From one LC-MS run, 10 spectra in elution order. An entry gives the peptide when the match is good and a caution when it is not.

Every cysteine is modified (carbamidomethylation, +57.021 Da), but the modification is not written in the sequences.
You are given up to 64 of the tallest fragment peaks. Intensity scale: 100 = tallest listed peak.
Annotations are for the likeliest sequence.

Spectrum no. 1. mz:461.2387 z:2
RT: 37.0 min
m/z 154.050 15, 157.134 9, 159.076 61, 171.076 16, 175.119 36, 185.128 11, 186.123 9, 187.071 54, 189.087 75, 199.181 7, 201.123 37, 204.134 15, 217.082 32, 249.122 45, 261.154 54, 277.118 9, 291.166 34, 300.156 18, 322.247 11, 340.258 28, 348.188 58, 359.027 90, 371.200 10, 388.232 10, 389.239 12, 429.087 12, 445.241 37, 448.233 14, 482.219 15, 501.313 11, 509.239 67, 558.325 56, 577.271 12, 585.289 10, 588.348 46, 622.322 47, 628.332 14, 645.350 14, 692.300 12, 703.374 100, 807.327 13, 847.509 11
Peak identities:
204.134,y2 +GK
291.166,y3 +S
509.239,y5 +AM[Oxidation]
622.322,y6 +I
187.071,b2 +DA
300.156,b3 +L
186.123,y2-H2O
445.241,y5-CH4SO
558.325,y6-CH4SO
159.076,a2
Candidate sequences: {"DALIAM[Oxidation]SGK": 0.99}
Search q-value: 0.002

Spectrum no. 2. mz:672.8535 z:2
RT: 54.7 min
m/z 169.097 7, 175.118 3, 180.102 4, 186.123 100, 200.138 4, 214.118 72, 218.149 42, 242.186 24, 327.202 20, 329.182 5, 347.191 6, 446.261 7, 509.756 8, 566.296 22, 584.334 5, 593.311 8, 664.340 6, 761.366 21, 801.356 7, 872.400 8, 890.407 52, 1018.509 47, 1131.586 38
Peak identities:
218.149,y2 +AK
347.191,y3 +E
446.261,y4 +V
761.366,y7 +GEE
890.407,y8 +E
1018.509,y9 +K
509.756,y9^2+
1131.586,y10 +L
566.296,y10^2+
214.118,b2 +NV
327.202,b3 +L
584.334,b5 +KE
200.138,y2-H2O
329.182,y3-H2O
872.400,y8-H2O
186.123,a2
664.340,precursor-NH3^2+
242.186,int. LK
Candidate sequences: {"NVLKEGEEVEAK": 0.99}
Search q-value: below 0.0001

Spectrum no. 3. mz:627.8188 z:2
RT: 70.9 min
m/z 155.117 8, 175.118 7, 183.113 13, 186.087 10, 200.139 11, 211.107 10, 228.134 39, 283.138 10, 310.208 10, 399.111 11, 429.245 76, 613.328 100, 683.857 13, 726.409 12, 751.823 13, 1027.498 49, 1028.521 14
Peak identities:
429.245,y4
613.328,y6 +PS
726.409,y7 +L
1027.498,y10 +ADD
228.134,b2 +IN
211.107,b2-NH3
200.139,a2
186.087,int. NA
283.138,int. PGQ
Candidate sequences: {"INADDLPSPGQK": 0.90}
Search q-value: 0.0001

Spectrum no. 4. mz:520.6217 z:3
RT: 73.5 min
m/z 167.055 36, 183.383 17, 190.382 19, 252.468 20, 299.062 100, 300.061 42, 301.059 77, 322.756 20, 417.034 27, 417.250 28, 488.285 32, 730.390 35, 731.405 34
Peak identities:
417.250,y4
488.285,y5 +A
730.390,y8 +GNA
731.405,b7
Candidate sequences: {"KLTPAGYVGNAAAQAK": 0.90}
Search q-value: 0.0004

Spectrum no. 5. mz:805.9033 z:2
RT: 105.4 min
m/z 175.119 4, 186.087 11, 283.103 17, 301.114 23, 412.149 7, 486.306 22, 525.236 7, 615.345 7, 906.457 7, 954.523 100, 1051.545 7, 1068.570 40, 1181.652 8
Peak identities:
175.119,y1 +R
486.306,y4 +PTL
615.345,y5 +E
954.523,y8 +PEL
1068.570,y9 +N
1181.652,y10 +L
1051.545,y9-NH3
412.149,b4-H2O
525.236,b5-H2O
186.087,int. GQ
301.114,int. DGQ
Candidate sequences: {"EDGQLNPELEPTLR": 0.90}
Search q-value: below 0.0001

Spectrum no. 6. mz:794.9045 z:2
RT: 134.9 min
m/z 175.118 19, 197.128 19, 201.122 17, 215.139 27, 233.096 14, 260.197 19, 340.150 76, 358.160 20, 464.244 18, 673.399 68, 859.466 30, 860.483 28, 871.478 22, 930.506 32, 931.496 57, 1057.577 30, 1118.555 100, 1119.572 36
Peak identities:
175.118,y1 +R
673.399,y6
859.466,y8 +AD
930.506,y9 +A
1118.555,y11 +GM
358.160,b3 +EID
340.150,b3-H2O
215.139,a2
Candidate sequences: {"EIDIGMAADVGTLQR": 0.90}
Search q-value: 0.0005

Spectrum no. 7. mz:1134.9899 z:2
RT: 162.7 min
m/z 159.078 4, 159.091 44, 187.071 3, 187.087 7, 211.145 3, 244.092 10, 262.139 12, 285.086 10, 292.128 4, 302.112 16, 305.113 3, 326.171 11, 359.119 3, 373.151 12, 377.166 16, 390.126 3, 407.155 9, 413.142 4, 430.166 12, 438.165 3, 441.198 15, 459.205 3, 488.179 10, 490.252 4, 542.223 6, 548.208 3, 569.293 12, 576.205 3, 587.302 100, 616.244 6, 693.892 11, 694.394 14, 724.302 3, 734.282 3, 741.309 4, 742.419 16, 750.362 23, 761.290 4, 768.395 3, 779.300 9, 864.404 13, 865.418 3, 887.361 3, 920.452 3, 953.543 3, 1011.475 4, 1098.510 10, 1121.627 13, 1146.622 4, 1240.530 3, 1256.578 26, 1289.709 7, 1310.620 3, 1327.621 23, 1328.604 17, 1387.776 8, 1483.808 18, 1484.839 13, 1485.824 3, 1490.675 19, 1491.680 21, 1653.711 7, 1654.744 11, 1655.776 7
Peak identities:
262.139,y2 +DK
377.166,y3 +D
490.252,y4 +L
587.302,y5 +P
750.362,y6 +Y
864.404,y7 +N
1011.475,y8 +F
1098.510,y9 +S
1256.578,y11 +GT
1327.621,y12 +A
1490.675,y13 +Y
187.071,b2 +DA
373.151,b3 +W
488.179,b4 +D
616.244,b5 +Q
779.300,b6 +Y
569.293,y5-H2O
761.290,b6-H2O
159.078,a2
211.145,int. PL
244.092,int. DQ
292.128,int. QY
302.112,int. WD
326.171,int. PLD
407.155,int. DQY
441.198,int. PLDD
159.091,W immonium
1491.680,y13 M+1
Candidate sequences: {"DAWDQYYAGTSFNYPLDDK": 0.99}
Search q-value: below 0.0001

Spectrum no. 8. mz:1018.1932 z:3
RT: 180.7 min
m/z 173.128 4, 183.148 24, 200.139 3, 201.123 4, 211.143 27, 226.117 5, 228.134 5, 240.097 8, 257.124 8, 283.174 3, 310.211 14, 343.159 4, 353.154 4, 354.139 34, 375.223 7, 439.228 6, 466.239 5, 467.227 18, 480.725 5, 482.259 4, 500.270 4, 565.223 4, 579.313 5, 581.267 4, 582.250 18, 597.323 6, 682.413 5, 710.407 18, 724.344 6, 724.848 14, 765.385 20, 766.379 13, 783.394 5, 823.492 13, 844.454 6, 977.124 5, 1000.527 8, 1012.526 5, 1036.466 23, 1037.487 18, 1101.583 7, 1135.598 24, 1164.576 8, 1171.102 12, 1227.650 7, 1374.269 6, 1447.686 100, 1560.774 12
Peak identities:
375.223,y3 +VEK
1036.466,y8
1164.576,y9 +K
1447.686,y12 +PAD
724.344,y12^2+
1560.774,y13 +I
1135.598,y20^2+
1171.102,y21^2+ +A
1227.650,y22^2+ +L
257.124,b2 +QQ
783.394,b7
240.097,b2-NH3
353.154,b3-H2O
354.139,b3-NH3
466.239,b4-H2O
467.227,b4-NH3
581.267,b5-H2O
582.250,b5-NH3
765.385,b7-H2O
766.379,b7-NH3
1000.527,b19-NH3^2+
1012.526,precursor-NH3^3+
183.148,int. PL-CO
200.139,int. NL-CO
211.143,int. PL
226.117,int. PQ
228.134,int. NL
343.159,int. NLD
597.323,int. PLLGSE
Candidate sequences: {"QQNLDLAPLLGSELIPADKPQFCEVEK": 0.90}
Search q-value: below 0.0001

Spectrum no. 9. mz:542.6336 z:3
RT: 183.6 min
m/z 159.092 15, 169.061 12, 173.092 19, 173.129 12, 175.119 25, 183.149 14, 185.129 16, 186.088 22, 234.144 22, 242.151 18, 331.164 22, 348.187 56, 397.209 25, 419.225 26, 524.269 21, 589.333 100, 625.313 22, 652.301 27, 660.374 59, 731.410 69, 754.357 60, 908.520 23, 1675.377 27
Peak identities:
234.144,y2 +SK
348.187,y3 +N
419.225,y4 +A
589.333,y6 +GL
660.374,y7 +A
731.410,y8 +A
186.088,b2 +AN
331.164,y3-NH3
169.061,b2-NH3
652.301,b7-NH3
185.129,int. LA
242.151,int. AGL
397.209,int. PLGE
Candidate sequences: {"ANSPLGEILAAGLANSK": 0.90}
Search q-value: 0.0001

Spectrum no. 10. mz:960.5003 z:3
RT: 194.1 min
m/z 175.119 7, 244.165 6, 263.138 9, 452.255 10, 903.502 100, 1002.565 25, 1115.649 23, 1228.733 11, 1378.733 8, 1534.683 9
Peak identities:
175.119,y1 +R
903.502,y9
452.255,y9^2+
1002.565,y10 +V
1115.649,y11 +I
1228.733,y12 +I
1534.683,b16-H2O
Candidate sequences: {"SGSADDASFLLTNADSVIIVPGYGLAVAR": 0.60}

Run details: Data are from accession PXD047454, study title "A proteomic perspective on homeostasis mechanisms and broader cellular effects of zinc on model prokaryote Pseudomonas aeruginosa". The sample under study is from Pseudomonas aeruginosa PAO1. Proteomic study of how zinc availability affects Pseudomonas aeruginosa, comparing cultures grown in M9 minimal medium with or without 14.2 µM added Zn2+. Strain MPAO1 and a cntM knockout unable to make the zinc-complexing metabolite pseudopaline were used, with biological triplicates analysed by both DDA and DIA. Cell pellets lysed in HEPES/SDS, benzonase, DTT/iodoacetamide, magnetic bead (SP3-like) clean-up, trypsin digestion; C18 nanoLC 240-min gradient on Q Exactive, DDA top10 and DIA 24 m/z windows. Experimental condition: material: cells; medium: M9 minimal medium; time: 16 h (mid-log phase). Protease for the digest: trypsin. Mass spectrometer: Q Exactive.